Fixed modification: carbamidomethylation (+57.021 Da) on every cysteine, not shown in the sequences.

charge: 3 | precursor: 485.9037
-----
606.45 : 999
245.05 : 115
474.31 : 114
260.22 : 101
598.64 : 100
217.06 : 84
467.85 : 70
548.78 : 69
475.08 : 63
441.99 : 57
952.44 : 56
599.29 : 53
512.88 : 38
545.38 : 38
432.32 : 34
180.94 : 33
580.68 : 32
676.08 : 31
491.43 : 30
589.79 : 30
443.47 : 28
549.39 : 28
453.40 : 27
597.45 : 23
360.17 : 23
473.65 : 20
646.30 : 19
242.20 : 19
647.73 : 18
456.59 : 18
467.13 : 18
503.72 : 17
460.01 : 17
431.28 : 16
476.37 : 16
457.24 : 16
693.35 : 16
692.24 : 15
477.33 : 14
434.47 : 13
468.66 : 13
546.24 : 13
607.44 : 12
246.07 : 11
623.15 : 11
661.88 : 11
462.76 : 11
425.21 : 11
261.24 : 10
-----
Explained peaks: 217.06 a2 or y4^2, 245.05 b2, 260.22 y2, 360.17 b3, 432.32 y4, 491.43 y9^2, 512.88 b9^2, 545.38 y5, 546.24 y5 iso1, 548.78 y10^2, 589.79 b11-18^2, 597.45 y11-18^2, 598.64 b11^2, 606.45 y11^2
Top hit: DEDDVHVTIGDIK
Confidence: high
PTMs: none; Theoretical neutral mass: 1454.6889 Da; Precursor mass error: +0.3 ppm; Explained intensity: 64%; Backbone bonds with an ion: 6 of 12; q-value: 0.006; Protein: Pre-mRNA 3'-end-processing factor FIP1 (Fip1l1, Q9D824); Organism: Mus musculus; Precursor neutral mass: 1454.689 Da; Stretches of unproven order: D1-E2, V5-T8, G10-D11, I12-K13

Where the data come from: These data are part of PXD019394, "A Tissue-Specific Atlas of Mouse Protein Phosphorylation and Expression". The sample was prepared from Mus musculus. Recorded for this sample: run type: fraction series; material: testis; extract: phosphopeptides, SCX-IMAC enrichment; fraction: 2. The digesting enzyme was trypsin. Note that the data were acquired on LTQ Orbitrap with CID fragmentation. Low-resolution MS/MS; allow 0.5 m/z on fragment masses.